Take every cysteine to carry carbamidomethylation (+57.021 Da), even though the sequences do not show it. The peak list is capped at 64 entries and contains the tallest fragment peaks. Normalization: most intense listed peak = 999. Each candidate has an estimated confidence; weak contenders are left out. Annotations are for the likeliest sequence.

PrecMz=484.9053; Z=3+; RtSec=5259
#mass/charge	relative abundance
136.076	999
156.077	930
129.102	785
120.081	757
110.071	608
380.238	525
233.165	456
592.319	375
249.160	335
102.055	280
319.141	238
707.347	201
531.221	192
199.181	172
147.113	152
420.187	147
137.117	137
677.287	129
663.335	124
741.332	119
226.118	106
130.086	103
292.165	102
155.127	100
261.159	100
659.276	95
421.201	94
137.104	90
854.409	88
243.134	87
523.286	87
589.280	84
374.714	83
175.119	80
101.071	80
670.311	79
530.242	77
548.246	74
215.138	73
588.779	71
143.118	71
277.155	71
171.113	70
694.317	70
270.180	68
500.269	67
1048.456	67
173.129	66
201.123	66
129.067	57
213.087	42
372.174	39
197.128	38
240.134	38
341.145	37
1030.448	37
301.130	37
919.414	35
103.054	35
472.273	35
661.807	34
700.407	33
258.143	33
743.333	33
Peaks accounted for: y1 +H = 156.077, y2 +Y = 319.141, y3 +T = 420.187, y4 +Q = 548.246, y5 +E = 677.287, y7 +EL = 919.414, y8 +E = 1048.456, y9^2+ +K = 588.779, y10^2+ +Y = 670.311, b2 +LY = 277.155, b5 +KEE = 663.335, y2-H2O = 301.130, y4-NH3 = 531.221, y5-H2O = 659.276, y8-H2O = 1030.448, a2 = 249.160, int(EL-CO) = 215.138, int(KE-H2O) = 240.134, int(EL) = 243.134, int(KE) = 258.143, int(YK) = 292.165, int(EEL) = 372.174, int(KEEL) = 500.269, Q immonium = 101.071, E immonium = 102.055, H immonium = 110.071, Y immonium = 136.076, y9^2+ isotope = 589.280
Proposed peptide: LYKEELEQTYH (confident)
Modifications: none | Elemental formula: C66H97N15O22 | Calculated monoisotopic mass: 1451.6933 Da | Bonds covered: 10 of 10 | Source protein: Lamin-B1 (LMNB1, P20700) | Residues: 259-269 | Organism: Homo sapiens | Neutral mass: 1451.694 Da | Order taken from the database: none

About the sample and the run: The biological source of the sample is Homo sapiens. Sample conditions: material: formalin-fixed paraffin-embedded tumor tissue; clinical group: diffuse large B-cell lymphoma; mixed: patient tumor and super-SILAC cell line standard; extract: tryptic peptides, strong anion exchange fractionation. Fragmentation: HCD.